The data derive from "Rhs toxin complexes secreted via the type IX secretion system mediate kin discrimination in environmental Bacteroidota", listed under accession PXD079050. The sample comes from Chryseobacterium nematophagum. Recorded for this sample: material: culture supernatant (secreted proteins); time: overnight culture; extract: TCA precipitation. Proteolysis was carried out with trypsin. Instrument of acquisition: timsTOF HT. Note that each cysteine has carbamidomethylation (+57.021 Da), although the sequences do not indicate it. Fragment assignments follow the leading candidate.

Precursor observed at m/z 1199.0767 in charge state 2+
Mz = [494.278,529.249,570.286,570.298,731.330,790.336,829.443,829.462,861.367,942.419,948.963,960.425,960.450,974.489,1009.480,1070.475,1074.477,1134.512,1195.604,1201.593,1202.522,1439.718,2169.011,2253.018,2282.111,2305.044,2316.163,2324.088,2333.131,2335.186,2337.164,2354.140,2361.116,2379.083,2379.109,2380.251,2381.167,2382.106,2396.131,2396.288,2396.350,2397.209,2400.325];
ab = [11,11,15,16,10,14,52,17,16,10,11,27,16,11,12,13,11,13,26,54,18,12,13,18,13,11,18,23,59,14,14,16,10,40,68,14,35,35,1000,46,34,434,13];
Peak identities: {"570.286": "b6", "942.419": "b9-H2O", "960.425": "b9", "1074.477": "b10", "1195.604": "y11", "1202.522": "b12", "2169.011": "y21"}
Interpretation: LDGNVACMVNGAGLAM[Oxidation]ATM[Oxidation]DIIK, 90%
Modified residues: oxidation on M16 and oxidation on M19
Theoretical neutral mass: 2396.1208 Da
Mass error: +7.5 ppm
Backbone bonds with an ion: 5 of 22
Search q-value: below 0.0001
Measured neutral mass: 2396.139 Da
Order not shown by the fragments: L1-D2, G3-A6, C7-V9, G11-A12, G13-K23